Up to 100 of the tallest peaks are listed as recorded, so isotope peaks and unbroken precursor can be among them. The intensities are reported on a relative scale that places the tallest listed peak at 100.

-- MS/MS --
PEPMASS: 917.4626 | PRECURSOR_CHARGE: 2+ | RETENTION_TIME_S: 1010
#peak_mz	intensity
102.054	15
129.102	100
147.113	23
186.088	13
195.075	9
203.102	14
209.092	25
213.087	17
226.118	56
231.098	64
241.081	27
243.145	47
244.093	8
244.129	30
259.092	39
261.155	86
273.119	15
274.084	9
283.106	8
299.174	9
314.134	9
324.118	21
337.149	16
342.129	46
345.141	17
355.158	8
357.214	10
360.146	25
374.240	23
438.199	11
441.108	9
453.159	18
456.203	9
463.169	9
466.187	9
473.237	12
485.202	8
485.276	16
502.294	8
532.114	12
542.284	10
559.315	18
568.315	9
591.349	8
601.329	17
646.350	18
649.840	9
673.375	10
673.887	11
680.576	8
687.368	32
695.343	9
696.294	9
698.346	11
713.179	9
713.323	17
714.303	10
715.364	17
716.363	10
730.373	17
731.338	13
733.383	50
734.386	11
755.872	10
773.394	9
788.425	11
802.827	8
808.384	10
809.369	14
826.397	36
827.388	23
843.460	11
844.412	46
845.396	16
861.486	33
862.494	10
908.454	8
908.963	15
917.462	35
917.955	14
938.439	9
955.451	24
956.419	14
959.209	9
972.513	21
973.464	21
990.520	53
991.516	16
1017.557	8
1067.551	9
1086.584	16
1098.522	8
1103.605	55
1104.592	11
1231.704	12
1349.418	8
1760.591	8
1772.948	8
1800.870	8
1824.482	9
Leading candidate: EETENKLEKSSGQLNK [very high, 99%]
Modifications: none; Calculated monoisotopic mass: 1832.9116 Da; Mass error: -0.5 ppm; Explained intensity: 62%; Cleavages seen: 13 of 15; Observed mass: 1832.911 Da; Order not shown by the fragments: T3-E4
Marked peaks: a1 102.05, y1-H2O 129.10, y1 147.11, int GQ 186.09, a2 231.10, b2-H2O 241.08, y2-H2O 243.15, int EN 244.09, y2-NH3 244.13, b2 259.09, y2 261.16, int SGQ 273.12, b3-H2O 342.13, int TEN 345.14, y3-NH3 357.21, y3 374.24, int TENK 473.24, y4-NH3 485.28, y4 502.29, y5 559.32, y6 646.35, y12^2 673.38, b6-NH3 714.30, y7-H2O 715.36, y7-H2O isotope 716.36, y7 733.38, y7 isotope 734.39, y14^2 788.43, b7-H2O 826.40, b7-NH3 827.39, y8-H2O 843.46, b7 844.41, y8 861.49, y8 isotope 862.49, p-H2O^2 908.45, p-H2O^2 isotope 908.96, p^2 917.46, b8-NH3 956.42, y9-H2O 972.51, y9 990.52, y9 isotope 991.52, y10-NH3 1086.58, y10 1103.61, y11 1231.70

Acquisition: Experimental condition: run type: standard. The experiment used HCD for fragmentation. Source: synthetic peptides.